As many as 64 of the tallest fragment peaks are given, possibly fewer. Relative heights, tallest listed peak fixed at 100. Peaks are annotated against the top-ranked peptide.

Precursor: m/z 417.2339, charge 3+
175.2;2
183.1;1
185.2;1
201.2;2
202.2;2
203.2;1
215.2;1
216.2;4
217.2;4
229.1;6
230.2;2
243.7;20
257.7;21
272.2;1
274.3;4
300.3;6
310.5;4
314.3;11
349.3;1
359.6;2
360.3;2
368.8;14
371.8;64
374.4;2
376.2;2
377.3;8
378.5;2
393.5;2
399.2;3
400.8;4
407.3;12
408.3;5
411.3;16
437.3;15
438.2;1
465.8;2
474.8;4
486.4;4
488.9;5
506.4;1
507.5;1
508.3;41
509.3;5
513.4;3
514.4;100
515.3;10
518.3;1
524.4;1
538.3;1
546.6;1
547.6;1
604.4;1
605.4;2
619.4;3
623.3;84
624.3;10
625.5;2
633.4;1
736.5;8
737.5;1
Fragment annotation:
y1 175.2
b2^2+ 257.7
y2 274.3
b3^2+ 314.3
y6^2+ 368.8
b4^2+ 371.8
b1 377.3
b1 M+1 378.5
b5^2+ 407.3
parent-18^3+ 411.3
y3 437.3
y3 M+1 438.2
a2 486.4
b6^2+ 488.9
y4 508.3
y4 M+1 509.3
b2 514.4
b2 M+1 515.3
y5-18 605.4
y5 623.3
y5 M+1 624.3
y6 736.5
y6 M+1 737.5
Candidate peptides: {"[TMT6plex]-FHIDAYVR": "very high, 99%"}
Mods: a TMT 6/10/11-plex tag on the N-terminus
Formula: C56[13C]4H89N14[15N]O14
Matched intensity: 81%
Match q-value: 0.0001
From protein: Telomere length regulation protein TEL2 homolog (TELO2, Q9Y4R8)
Precursor neutral mass: 1248.680 Da
Residues the ladder does not order: none

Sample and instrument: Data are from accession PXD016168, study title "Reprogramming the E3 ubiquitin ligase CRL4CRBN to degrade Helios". Taxon: Homo sapiens. Sample conditions: run type: fraction series; strain: Jurkat; material: cells; health: T-cell acute lymphoblastic leukemia cell line; time: 4 hours; tmt channels: vehicle (DMSO) x3, ALV1 1 µM, ALV2 1 µM; fraction: 14. The proteins were cleaved with trypsin. Fragment spectra were generated by CID and measured on Orbitrap Fusion Lumos. Fragment tolerance: 0.5 m/z.